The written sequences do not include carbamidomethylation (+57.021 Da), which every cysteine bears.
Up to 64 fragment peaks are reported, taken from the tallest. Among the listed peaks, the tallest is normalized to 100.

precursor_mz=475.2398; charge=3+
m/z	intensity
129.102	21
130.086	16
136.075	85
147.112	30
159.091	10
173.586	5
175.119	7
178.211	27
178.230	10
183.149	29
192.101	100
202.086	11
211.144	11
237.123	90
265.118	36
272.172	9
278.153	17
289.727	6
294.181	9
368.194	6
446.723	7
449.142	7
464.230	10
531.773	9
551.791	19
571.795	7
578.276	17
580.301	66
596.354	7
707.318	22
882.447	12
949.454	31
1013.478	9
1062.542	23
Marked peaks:
y1 +K 147.112
y2 +M 278.153
y3 +W 464.230
y4 +N 578.276
y5 +E 707.318
y6 +K[+114.0429] 949.454
y7 +L 1062.542
y7²⁺ 531.773
y8²⁺ +P 580.301
b2 +YT 265.118
y1-H2O 129.102
y1-NH3 130.086
a2 237.123
internal PL-CO 183.149
internal PL 211.144
internal PLK[+114.0429]ENW 882.447
immonium Y 136.075
immonium W 159.091
Shortlist:
- YTPLK[+114.0429]ENWMK (prob. 99%)
Calculated mass: 1422.6966 Da; Mass error: +0.7 ppm; Backbone bonds with an ion: 8 of 9; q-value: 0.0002; Taxon: Homo sapiens; Measured neutral mass: 1422.698 Da

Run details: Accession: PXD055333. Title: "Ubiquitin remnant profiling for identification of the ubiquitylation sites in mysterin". The sample was sourced from Homo sapiens. Recorded for this sample: strain: HEK293T; material: cells; genotype: mysterin wild type overexpression; extract: K-ε-GG ubiquitin remnant peptide enrichment. Protease used: trypsin. Instrument: Orbitrap Fusion Lumos, HCD.